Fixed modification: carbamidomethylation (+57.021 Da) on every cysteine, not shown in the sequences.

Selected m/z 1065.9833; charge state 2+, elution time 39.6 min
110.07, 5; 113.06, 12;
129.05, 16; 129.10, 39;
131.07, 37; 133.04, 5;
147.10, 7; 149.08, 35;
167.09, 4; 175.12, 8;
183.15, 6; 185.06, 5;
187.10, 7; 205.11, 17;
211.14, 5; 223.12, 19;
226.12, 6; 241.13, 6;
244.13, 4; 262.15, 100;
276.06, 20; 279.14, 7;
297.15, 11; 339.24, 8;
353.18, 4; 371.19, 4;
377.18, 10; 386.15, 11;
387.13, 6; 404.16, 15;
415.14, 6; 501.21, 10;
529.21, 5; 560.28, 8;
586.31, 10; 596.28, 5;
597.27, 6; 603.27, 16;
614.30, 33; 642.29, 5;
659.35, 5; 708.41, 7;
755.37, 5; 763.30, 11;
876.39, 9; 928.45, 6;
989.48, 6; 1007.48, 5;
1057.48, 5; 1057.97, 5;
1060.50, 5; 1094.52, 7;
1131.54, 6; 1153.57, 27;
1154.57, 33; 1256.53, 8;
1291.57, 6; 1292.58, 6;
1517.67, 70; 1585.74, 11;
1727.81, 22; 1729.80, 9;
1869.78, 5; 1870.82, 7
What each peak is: 175.12 -> y1 +R | 262.15 -> y2 +S | 377.18 -> y3 +N(deam) | 603.27 -> y5 +PE | 763.30 -> y6 +C | 876.39 -> y7 +L | 989.48 -> y8 +L | 1060.50 -> y9 +A | 1131.54 -> y10 +A | 1291.57 -> y11 +C | 1517.67 -> y13 +PE | 1727.81 -> y15 +PI | 928.45 -> y16^2 +K | 276.06 -> b2 +CD | 404.16 -> b3 +K | 501.21 -> b4 +P | 614.30 -> b5 +I | 386.15 -> b3-H2O | 387.13 -> b3-NH3 | 596.28 -> b5-H2O | 597.27 -> b5-NH3 | 133.04 -> a1 | 1057.48 -> precursor-NH3^2 | 183.15 -> int PI-CO | 211.14 -> int PI | 244.13 -> int DK | 339.24 -> int KPI | 529.21 -> int PECAA | 642.29 -> int PECAAL | 1292.58 -> y11 13C
Rank 1: CDKPIPECAALLCPEN(deam)SR, 99%
Molecular formula: C87H143N25O31S3
Calculated mass: 2129.9544 Da
Mass error: -1.1 ppm
Share of listed intensity explained: 52%
Bonds covered: 14 of 17
Protein: Stabilin-2 (STAB2, Q8WWQ8)
Location: 192-209
Species: Homo sapiens
Precursor neutral mass: 2129.952 Da

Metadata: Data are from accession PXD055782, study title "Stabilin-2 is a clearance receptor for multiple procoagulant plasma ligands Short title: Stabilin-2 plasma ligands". The biological source of the sample is Homo sapiens. Recorded for this sample: material: cultured cells incubated with human plasma; treatment: human plasma and biotin (TurboID proximity labeling); extract: streptavidin pull-down of biotinylated proteins. Enzyme used for proteolysis: trypsin. Mass spectrometer: Q Exactive. Fragmentation method: HCD.